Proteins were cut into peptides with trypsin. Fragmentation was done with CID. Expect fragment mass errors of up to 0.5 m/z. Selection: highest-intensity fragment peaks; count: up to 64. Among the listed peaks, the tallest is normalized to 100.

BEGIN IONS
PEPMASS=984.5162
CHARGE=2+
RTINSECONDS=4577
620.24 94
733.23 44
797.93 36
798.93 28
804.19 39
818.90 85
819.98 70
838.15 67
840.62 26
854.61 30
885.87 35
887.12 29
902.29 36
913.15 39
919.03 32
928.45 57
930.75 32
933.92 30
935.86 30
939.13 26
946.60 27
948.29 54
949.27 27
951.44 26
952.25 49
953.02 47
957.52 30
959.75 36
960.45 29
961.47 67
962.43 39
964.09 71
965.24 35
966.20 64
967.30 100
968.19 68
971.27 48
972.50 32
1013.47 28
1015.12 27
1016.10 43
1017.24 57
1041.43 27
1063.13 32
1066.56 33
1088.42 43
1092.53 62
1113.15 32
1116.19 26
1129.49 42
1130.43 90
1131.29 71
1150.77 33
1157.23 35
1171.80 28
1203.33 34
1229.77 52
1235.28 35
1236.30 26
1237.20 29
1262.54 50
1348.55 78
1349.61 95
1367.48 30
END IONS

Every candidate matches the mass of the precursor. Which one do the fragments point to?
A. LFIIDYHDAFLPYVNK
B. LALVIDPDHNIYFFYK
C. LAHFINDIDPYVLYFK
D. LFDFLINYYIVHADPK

A, i.e. LFIIDYHDAFLPYVNK.

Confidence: very strong
Assignments: 620.24 [y5]; 1348.55 [b11]; 733.23 [y6]; 1088.42 [b9]; 902.29 [b7]; 797.93 [y13++]; 1066.56 [y9]; 951.44 [y8]